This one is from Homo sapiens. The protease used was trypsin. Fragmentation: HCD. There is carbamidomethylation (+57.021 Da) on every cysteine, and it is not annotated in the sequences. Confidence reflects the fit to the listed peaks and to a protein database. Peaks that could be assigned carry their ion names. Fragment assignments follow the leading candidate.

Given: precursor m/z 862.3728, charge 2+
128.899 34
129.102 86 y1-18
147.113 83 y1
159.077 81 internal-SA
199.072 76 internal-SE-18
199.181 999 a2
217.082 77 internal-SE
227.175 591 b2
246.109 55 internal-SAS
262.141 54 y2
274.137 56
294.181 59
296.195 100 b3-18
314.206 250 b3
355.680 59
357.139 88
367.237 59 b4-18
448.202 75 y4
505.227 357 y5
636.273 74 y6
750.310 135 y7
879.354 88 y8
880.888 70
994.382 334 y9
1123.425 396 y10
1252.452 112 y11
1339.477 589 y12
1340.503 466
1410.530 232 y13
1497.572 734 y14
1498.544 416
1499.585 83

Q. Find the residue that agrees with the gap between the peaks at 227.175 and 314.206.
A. gap=87.031; residue=serine (S); residue mass=87.032

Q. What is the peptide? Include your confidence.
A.
- LLSASEEDENMGGEDK - 99%

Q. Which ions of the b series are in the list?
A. b2 and b3.

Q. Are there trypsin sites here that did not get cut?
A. No site was missed.

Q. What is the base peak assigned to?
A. m/z 199.181, ion a2, the first 2 residues (LL), charge 1+, minus CO.

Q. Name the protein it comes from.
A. Bromodomain and WD repeat-containing protein 3 (BRWD3, Q6RI45), residues 1575 to 1590.